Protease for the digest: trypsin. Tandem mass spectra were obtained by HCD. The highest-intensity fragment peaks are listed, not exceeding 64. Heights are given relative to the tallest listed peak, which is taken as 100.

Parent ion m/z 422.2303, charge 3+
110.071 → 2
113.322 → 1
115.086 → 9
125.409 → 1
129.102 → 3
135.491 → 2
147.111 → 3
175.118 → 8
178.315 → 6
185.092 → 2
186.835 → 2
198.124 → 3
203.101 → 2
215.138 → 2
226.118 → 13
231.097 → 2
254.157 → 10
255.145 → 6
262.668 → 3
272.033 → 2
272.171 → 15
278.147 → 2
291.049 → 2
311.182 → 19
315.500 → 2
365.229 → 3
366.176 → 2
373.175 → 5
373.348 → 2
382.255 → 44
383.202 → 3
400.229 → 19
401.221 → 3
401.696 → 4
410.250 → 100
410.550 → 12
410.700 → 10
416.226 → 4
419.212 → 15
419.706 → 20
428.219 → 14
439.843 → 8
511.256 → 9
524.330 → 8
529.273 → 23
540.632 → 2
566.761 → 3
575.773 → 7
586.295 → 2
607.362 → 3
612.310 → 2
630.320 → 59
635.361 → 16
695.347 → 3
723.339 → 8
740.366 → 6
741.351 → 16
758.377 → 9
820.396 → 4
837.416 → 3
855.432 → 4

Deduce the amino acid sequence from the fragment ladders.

The neutral mass is 1263.669 Da for the 3+ precursor at m/z 422.2303.

y ions, from the C-terminus, starting at water plus a proton (19.018):
y1 175.118: +156.100 = R
y2 272.171: +97.053 = P
y3 400.229: +128.058 = Q
y4 529.273: +129.044 = E
y5 630.320: +101.047 = T
y6 758.377: +128.057 = Q
y7 855.432: +97.055 = P
What remains between the final y ion and the whole peptide (MH+)? 409.24 = a gap, left open

b ladder (N-terminus first), start = proton (1.007):
b? 311.182: +310.175 = a gap, left open
b? 410.250: +99.068 = V
b? 635.361: +225.111 = a gap that could be P + Q

Partial sequence: [310.175 Da]VPQTEQPR.

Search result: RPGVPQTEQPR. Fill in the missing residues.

310.175 = RPG (calculated 310.175)
Its calculated mass is 1263.668 Da, and the precursor gives 1263.669.

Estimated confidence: almost certain, 99%
Marked peaks: 175.118 (y_1), 198.124 (internal PQ-CO), 203.101 (internal TE-CO), 226.118 (internal PQ), 231.097 (internal TE), 255.145 (y_2-NH3), 272.171 (y_2), 311.182 (b_3), 382.255 (a_4), 383.202 (y_3-NH3), 400.229 (y_3), 410.250 (b_4), 416.226 (precursor-H2O^3), 419.212 (y_7-H2O^2), 419.706 (y_7-NH3^2), 428.219 (y_7^2), 511.256 (y_4-H2O), 529.273 (y_4), 607.362 (a_6), 612.310 (y_5-H2O), 630.320 (y_5), 635.361 (b_6), 740.366 (y_6-H2O), 741.351 (y_6-NH3), 758.377 (y_6), 837.416 (y_7-H2O), 855.432 (y_7)